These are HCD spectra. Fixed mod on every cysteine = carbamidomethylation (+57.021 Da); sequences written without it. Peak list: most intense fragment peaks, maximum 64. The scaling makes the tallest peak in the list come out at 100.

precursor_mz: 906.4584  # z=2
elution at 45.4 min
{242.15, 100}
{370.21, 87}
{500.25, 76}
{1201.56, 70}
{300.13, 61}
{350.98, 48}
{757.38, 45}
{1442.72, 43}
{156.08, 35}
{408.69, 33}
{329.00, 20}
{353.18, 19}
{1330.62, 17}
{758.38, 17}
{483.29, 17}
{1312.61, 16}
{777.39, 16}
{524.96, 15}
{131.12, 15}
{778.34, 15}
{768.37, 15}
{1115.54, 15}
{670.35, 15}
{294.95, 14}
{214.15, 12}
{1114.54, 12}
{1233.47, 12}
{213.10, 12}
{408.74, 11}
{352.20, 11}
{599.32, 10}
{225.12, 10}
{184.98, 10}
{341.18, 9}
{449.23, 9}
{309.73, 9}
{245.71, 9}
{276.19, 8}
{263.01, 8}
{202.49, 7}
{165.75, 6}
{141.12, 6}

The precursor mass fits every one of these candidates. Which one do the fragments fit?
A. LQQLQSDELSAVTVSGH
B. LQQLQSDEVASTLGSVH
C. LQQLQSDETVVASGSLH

LQQLQSDELSAVTVSGH, option A. Compare the matched b and y ions: 13 for A, 7 for B and 9 for C.

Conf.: 99%
Matched peaks:
m/z 156.08: y1
m/z 213.10: y2
m/z 300.13: y3
m/z 500.25: y5
m/z 599.32: y6
m/z 670.35: y7
m/z 757.38: y8
m/z 1114.54: y11
m/z 1201.56: y12
m/z 1442.72: y14
m/z 242.15: b2
m/z 370.21: b3
m/z 483.29: b4
m/z 1312.61: y13-NH3
m/z 777.39: y15-NH3(2+)
m/z 225.12: b2-NH3
m/z 352.20: b3-H2O
m/z 353.18: b3-NH3
m/z 214.15: a2
m/z 1115.54: y11 isotope